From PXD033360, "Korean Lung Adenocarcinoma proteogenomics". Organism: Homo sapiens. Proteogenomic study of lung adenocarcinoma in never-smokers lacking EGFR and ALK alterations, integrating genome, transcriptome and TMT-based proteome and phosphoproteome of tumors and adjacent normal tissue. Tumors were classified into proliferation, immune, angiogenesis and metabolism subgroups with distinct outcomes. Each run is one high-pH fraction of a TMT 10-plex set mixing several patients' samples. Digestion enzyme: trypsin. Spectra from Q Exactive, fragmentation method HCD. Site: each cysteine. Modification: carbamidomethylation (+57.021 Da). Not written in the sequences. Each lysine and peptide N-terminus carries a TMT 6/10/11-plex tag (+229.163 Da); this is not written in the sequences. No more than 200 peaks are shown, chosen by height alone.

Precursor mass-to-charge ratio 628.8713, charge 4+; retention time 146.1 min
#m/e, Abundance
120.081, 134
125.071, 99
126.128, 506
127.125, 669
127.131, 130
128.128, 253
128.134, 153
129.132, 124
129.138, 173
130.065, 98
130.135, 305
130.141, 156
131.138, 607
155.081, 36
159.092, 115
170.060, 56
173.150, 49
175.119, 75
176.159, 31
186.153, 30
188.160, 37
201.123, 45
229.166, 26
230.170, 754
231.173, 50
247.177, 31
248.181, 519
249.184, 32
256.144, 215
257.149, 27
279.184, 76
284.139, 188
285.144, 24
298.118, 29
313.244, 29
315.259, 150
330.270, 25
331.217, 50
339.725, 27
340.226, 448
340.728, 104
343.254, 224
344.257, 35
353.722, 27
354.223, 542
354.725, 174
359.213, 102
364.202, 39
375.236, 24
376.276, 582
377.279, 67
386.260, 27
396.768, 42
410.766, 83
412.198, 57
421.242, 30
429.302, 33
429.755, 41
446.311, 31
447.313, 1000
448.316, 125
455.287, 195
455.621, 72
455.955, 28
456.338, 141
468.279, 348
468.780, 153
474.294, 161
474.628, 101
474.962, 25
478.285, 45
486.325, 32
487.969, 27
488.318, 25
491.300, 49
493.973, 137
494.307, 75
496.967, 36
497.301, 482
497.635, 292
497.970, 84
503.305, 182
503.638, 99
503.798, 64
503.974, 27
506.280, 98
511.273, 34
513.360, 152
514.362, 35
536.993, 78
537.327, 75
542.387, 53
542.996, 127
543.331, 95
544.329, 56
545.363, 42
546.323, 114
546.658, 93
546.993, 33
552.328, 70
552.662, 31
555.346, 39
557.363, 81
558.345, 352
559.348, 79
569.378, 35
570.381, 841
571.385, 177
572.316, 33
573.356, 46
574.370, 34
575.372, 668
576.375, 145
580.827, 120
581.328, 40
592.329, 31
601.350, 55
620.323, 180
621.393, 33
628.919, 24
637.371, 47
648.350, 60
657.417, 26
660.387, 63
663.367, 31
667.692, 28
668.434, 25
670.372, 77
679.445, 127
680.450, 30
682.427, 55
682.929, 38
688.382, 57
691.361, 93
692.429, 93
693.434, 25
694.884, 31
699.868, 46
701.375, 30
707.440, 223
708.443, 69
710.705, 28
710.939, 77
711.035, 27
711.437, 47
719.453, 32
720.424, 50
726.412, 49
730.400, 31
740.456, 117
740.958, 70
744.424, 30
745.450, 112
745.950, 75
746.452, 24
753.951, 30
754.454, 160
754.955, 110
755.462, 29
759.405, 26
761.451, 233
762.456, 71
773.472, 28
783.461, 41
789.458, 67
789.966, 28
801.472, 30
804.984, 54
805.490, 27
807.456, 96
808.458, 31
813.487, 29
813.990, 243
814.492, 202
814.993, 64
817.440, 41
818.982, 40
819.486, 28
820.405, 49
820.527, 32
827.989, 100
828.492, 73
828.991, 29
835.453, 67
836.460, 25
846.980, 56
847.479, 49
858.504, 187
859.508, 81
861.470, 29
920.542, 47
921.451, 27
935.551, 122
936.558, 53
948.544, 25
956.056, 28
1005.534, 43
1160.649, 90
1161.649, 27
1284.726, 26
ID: ILGGHLDAKGSFPWQAK
Conf.: confident, 99%
Calculated monoisotopic mass: 2511.4570 Da; Error: -0.4 ppm; Matched intensity: 67%; Cleavages seen: 16 of 16; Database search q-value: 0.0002; Measured neutral mass: 2511.456 Da
Fragment ions: 376.276 (y1 +K), 447.313 (y2 +A), 575.372 (y3 +Q), 761.451 (y4 +W), 858.504 (y5 +P), 429.755 (y5(2+)), 753.951 (y9(2+)), 789.458 (y10(2+) +A), 846.980 (y11(2+) +D), 343.254 (b1 +I), 456.338 (b2 +L), 513.360 (b3 +G), 570.381 (b4 +G), 707.440 (b5 +H), 354.223 (b5(2+)), 820.527 (b6 +L), 410.766 (b6(2+)), 935.551 (b7 +D), 468.279 (b7(2+)), 503.798 (b8(2+) +A), 682.427 (b9(2+) +K), 455.287 (b9(3+)), 710.939 (b10(2+) +G), 474.294 (b10(3+)), 754.454 (b11(2+) +S), 503.305 (b11(3+)), 827.989 (b12(2+) +F), 552.328 (b12(3+)), 429.302 (y2-18), 557.363 (y3-18), 558.345 (y3-17), 744.424 (y4-17), 421.242 (y5-17(2+)), 745.450 (b11-18(2+)), 818.982 (b12-18(2+)), 315.259 (a1), 542.387 (a4), 679.445 (a5), 256.144 (int(PW-28)), 284.139 (int(PW)), 412.198 (int(PWQ)), 486.325 (int(AKG)), 544.329 (int(DAK)), 573.356 (int(AKGS)), 601.350 (int(DAKG)), 657.417 (int(LDAK)), 120.081 (immonium F), 159.092 (immonium W), 230.170 (cleaved tag), 126.128 (reporter ion), 127.125 (reporter ion), 127.131 (reporter ion), 128.128 (reporter ion), 128.134 (reporter ion), 129.132 (reporter ion), 129.138 (reporter ion), 130.135 (reporter ion), 130.141 (reporter ion), 131.138 (reporter ion), 231.173 (cleaved tag isotope), 257.149 (int(PW-28) isotope), 285.144 (int(PW) isotope), 344.257 (b1 isotope), 354.725 (b5(2+) isotope), 377.279 (y1 isotope), 448.316 (y2 isotope), 455.621 (b9(3+) isotope), 455.955 (b9(3+) 2nd isotope), 468.780 (b7(2+) isotope), 474.628 (b10(3+) isotope), 474.962 (b10(3+) 2nd isotope), 503.638 (b11(3+) isotope), 503.974 (b11(3+) 2nd isotope), 514.362 (b3 isotope), 552.662 (b12(3+) isotope), 559.348 (y3-17 isotope), 571.385 (b4 isotope), 576.375 (y3 isotope), 680.450 (a5 isotope), 682.929 (b9(2+) isotope), 708.443 (b5 isotope), 711.437 (b10(2+) isotope), 745.950 (b11-18(2+) isotope), 746.452 (b11-18(2+) 2nd isotope), 754.955 (b11(2+) isotope), 755.462 (b11(2+) 2nd isotope), 762.456 (y4 isotope), 789.966 (y10(2+) isotope), 819.486 (b12-18(2+) isotope), 828.492 (b12(2+) isotope), 828.991 (b12(2+) 2nd isotope), 847.479 (y11(2+) isotope), 859.508 (y5 isotope), 936.558 (b7 isotope)